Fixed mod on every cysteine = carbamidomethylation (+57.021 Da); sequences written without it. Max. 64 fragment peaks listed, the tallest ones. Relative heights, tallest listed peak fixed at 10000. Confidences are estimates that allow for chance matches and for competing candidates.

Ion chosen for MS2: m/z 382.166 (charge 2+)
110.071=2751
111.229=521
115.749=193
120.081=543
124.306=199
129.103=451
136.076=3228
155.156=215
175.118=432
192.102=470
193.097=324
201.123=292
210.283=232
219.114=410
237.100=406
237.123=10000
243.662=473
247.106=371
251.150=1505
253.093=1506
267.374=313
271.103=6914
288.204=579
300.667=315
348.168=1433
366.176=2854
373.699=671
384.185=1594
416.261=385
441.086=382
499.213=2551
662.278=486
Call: TYDIHD
Est. probability: 95%
Could also be: nothing close
Modifications: none
Elemental formula: C33H46N8O13
Matched intensity: 79%
Bond coverage: 4 of 5
Protein: Protein odr-4 homolog (ODR4, Q5SWX8)
Neutral mass: 762.317 Da
Stretches of unproven order: H5-D6
Peak identities:
110.071=2751 <Imm-H>
111.229=521 <none>
115.749=193 <none>
120.081=543 <none>
124.306=199 <none>
129.103=451 <none>
136.076=3228 <Imm-Y>
155.156=215 <none>
175.118=432 <none>
192.102=470 <none>
193.097=324 <none>
201.123=292 <none>
210.283=232 <none>
219.114=410 <none>
237.100=406 <none>
237.123=10000 <a2>
243.662=473 <none>
247.106=371 <b2-H2O>
251.150=1505 <internal IH>
253.093=1506 <y2-H2O>
267.374=313 <none>
271.103=6914 <y2>
288.204=579 <none>
300.667=315 <none>
348.168=1433 <none>
366.176=2854 <y3-H2O>
373.699=671 <none>
384.185=1594 <y3>
416.261=385 <none>
441.086=382 <none>
499.213=2551 <y4>
662.278=486 <y5>

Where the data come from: The biological material was derived from Homo sapiens. Spectra were acquired by HCD fragmentation.